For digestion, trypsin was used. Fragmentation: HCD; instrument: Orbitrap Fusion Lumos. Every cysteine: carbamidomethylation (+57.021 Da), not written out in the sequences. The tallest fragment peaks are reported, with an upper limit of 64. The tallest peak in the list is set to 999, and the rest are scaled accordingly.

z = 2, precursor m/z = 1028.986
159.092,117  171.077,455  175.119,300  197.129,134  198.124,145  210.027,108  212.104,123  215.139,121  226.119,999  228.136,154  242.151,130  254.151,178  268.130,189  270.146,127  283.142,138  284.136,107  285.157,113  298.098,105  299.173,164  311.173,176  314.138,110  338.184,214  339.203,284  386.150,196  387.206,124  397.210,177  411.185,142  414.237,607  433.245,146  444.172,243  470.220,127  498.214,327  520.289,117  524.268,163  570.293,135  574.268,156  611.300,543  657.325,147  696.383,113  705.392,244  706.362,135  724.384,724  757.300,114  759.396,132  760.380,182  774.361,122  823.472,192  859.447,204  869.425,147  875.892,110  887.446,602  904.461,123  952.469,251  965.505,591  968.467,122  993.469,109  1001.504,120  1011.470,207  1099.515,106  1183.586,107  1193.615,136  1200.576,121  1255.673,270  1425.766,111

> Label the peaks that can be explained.
mz,ion
414.237,y4
574.268,y5 +C
338.184,b3 +SLH
498.214,b4 +C
611.300,b5 +L
724.384,b6 +L
887.446,b7 +Y
1200.576,b10 +PDT
299.173,y3-H2O
397.210,y4-NH3
470.220,a4
696.383,a6
859.447,a7
314.138,int. PDT
339.203,int. PQL
386.150,int. CPQ
387.206,int. CLL
411.185,int. LHC
444.172,int. PWC
524.268,int. LHCL
757.300,int. PDTPWC
159.092,immonium W

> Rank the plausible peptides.
SLHCLLYPDTPWCPQLG
Chance of being right: 0.99

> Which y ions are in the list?
y4 and y5.

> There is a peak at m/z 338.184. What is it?
The m/z 338.184 peak is b3, meaning the first 3 residues (SLH), charge 1+.

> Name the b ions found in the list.
b3, b4, b5, b6, b7 and b10.

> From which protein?
Beta-1,3-N-acetylglucosaminyltransferase manic fringe (MFNG, O00587), residues 303 to 319.